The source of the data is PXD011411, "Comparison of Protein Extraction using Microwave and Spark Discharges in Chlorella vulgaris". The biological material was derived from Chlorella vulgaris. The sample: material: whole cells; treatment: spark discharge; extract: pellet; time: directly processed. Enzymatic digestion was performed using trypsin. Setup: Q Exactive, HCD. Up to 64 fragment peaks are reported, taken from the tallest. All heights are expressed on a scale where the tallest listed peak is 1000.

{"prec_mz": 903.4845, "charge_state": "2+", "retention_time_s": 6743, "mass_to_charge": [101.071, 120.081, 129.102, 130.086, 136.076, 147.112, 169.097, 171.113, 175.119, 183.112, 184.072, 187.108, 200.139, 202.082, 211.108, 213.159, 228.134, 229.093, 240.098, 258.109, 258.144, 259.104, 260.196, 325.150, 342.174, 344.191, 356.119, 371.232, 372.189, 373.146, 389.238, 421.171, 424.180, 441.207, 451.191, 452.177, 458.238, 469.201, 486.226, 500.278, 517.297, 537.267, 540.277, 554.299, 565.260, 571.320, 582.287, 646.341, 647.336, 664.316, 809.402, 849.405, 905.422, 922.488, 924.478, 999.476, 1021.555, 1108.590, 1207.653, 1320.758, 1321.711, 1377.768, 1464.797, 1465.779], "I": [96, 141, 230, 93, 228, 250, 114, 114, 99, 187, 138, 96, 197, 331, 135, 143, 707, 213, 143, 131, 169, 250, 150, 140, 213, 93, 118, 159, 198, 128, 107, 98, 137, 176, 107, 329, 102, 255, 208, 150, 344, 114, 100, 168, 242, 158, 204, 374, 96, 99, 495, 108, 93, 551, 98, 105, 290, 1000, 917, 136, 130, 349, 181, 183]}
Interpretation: LNNSGIVSVLYEQELK
Confidence: 0.99
Lower-ranked matches: -
Mods: none
Chemical formula: C80H132N20O27
Matched intensity: 76%
Protein: Uncharacterized protein (D9Q98_002867, A0A9D4TUC4)
Protein positions: 230-245
Measured neutral mass: 1804.954 Da
Residues the ladder does not order: L1-N2
Peak annotations:
147.112: y1 +K
260.196: y2 +L
389.238: y3 +E
517.297: y4 +Q
646.341: y5 +E
809.402: y6 +Y
922.488: y7 +L
1021.555: y8 +V
1108.590: y9 +S
1207.653: y10 +V
1377.768: y12 +GI
1464.797: y13 +S
228.134: b2 +LN
342.174: b3 +N
486.226: b5 +SG
129.102: y1-H2O
130.086: y1-NH3
371.232: y3-H2O
500.278: y4-NH3
211.108: b2-NH3
325.150: b3-NH3
469.201: b5-NH3
582.287: b6-NH3
200.139: a2
458.238: a5
169.097: int. VS-H2O
171.113: int. GI
184.072: int. NS-H2O
187.108: int. VS
202.082: int. NS
213.159: int. IV
229.093: int. NN
240.098: int. EQ-H2O
258.109: int. EQ
258.144: int. SGI
259.104: int. NSG
372.189: int. NSGI
373.146: int. NNSG
421.171: int. YEQ
101.071: imm(Q)
136.076: imm(Y)